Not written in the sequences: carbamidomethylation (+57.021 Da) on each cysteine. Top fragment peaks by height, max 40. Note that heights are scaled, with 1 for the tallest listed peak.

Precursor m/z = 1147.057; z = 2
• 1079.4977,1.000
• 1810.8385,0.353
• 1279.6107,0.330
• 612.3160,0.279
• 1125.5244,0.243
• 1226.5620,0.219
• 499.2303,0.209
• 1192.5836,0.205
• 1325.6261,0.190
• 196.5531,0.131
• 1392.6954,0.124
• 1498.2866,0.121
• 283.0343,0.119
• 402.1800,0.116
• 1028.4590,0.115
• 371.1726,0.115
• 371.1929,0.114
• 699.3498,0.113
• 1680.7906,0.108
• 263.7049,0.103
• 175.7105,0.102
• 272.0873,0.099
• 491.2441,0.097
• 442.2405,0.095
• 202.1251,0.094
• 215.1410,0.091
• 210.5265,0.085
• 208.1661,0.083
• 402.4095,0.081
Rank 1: DSSLPLCQISLPSFEQSEQK
Assignment confidence: 90%
PTMs: only the fixed ones
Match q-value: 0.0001
Species: Sparus aurata
Precursor neutral mass: 2292.099 Da
Assignments:
b3-H2O 272.09
internal-PLC 371.17
internal-LCQ 402.18
y4 491.24
internal-PLCQ 499.23
internal-PLCQI 612.32
internal-PLCQIS 699.35
y9 1079.50
y10 1192.58
y11 1279.61
y12 1392.70
y14 1680.79

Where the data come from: Origin (species): Sparus aurata. Recorded for this sample: material: liver; trial: overcrowding; time: 54 days. Protease used: trypsin. Acquisition was done on Q Exactive.